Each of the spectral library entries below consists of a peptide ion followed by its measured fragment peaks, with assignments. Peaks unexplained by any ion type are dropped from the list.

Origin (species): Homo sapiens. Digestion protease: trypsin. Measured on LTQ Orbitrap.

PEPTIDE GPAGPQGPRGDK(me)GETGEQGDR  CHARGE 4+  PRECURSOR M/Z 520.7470
(642.644 100) [y(19)^3]
(618.957 80) [y(18)^3]
(599.952 36) [y(17)^3]
(762.330 21) [y(7)]
(948.395 19) [y(9)]
(786.857 18) [y(15)^2]
(778.352 17) [y(15)-NH3^2]
(661.289 15) [y(6)]
(545.757 8) [y(10)^2]
(850.896 7) [y(16)^2]
(475.219 7) [y(4)]
(891.380 6) [y(8)]
(758.359 4) [y(14)^2]
(1090.496 4) [y(10)]
(625.338 4) [internal PRGDK(me)G]
(547.261 4) [b(7)-H2O]
(899.417 4) [y(17)^2]
(604.260 3) [y(5)]
(749.841 3) [y(14)-NH3^2]
(458.201 3) [y(4)-NH3]
Posterior probability: 85%